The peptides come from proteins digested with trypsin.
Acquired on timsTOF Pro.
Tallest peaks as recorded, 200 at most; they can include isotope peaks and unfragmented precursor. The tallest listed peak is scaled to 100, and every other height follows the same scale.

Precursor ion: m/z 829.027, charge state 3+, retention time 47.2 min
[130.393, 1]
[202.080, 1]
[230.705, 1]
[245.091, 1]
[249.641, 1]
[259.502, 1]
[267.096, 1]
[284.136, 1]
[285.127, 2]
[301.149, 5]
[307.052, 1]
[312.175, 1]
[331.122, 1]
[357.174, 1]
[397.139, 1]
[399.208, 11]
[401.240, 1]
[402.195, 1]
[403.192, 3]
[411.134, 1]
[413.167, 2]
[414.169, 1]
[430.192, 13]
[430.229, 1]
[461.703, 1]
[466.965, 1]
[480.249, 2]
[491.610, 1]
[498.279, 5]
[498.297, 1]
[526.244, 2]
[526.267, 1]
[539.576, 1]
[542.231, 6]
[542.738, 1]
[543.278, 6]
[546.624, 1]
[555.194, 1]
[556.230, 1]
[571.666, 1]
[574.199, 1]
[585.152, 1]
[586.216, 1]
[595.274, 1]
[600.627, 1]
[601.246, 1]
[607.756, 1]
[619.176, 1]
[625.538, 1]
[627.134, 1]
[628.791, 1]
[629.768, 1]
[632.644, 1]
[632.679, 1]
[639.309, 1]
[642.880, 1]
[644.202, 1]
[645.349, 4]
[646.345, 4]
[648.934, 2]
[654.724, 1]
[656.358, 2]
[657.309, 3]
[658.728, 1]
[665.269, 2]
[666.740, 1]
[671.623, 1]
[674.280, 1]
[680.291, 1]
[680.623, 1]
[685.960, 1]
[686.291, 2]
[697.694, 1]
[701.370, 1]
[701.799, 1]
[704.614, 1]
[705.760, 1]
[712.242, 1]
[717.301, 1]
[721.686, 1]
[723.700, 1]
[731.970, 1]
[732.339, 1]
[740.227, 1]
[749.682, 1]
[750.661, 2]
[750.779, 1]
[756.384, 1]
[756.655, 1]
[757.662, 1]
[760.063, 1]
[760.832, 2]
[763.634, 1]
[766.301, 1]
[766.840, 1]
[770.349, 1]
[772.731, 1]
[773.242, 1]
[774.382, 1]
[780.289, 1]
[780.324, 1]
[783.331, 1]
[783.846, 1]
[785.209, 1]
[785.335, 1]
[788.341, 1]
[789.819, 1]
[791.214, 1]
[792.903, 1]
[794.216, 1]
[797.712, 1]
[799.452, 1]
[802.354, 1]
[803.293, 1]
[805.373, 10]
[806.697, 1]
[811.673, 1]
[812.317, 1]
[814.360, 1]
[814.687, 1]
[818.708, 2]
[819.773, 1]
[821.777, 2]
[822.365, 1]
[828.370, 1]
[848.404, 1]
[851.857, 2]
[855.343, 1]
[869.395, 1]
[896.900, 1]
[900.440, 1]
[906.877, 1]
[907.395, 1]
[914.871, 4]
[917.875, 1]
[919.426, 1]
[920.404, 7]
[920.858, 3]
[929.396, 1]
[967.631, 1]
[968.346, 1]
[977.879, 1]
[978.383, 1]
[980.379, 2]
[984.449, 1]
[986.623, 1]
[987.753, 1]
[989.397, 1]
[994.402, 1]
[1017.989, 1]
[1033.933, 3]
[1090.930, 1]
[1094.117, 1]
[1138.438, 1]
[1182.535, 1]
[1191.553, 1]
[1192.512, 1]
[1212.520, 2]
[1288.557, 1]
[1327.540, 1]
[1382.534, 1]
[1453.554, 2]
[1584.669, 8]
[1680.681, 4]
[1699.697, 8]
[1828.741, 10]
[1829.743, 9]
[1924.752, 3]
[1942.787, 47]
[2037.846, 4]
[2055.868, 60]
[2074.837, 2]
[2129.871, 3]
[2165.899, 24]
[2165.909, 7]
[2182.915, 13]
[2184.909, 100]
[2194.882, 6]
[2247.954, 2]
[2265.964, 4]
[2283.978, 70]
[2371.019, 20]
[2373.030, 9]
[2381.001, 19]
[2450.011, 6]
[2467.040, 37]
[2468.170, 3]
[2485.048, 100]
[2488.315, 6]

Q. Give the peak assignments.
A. 2485.05 (precursor); 2184.91 (y17); 2283.98 (y18); 2055.87 (y16); 1942.79 (y15); 2371.02 (y19); 430.19 (b4); 399.21 (y3); 1828.74 (y14); 805.37 (y6); 1829.74 (y14 iso1); 1584.67 (y12); 1699.70 (y13); 920.40 (y7); 542.23 (y8^2); 543.28 (b5); 301.15 (b3); 498.28 (y4); 914.87 (y14^2); 1680.68 (b14); 645.35 (y5); 2265.96 (y18-H2O); 2037.85 (y16-H2O); 403.19 (y6^2); 657.31 (b6); 920.86 (b15^2); 1924.75 (y15-H2O); 526.24 (b5-NH3); 413.17 (b4-NH3); 1212.52 (y9); 402.20 (a4); 542.74 (y8^2 iso1); 701.80 (b12^2); 1327.54 (y10); 249.64 (y4^2); 357.17 (int EIN); 312.18 (y2); 788.34 (y6-NH3); 202.08 (b2); 994.40 (b16^2); 639.31 (b6-H2O); 783.33 (b13^2); 783.85 (y12-H2O^2)

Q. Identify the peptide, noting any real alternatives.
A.
1) NSVEINEDEKDEYDC(cam)FVSHR (secure, 99%)

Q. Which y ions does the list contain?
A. y2, y3, y4, y5, y6, y7, y8, y9, y10, y12, y13, y14, y15, y16, y17, y18 and y19.

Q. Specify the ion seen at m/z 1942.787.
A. m/z 1942.787 = y15; the last 15 residues (NEDEKDEYDCFVSHR), charge 1+.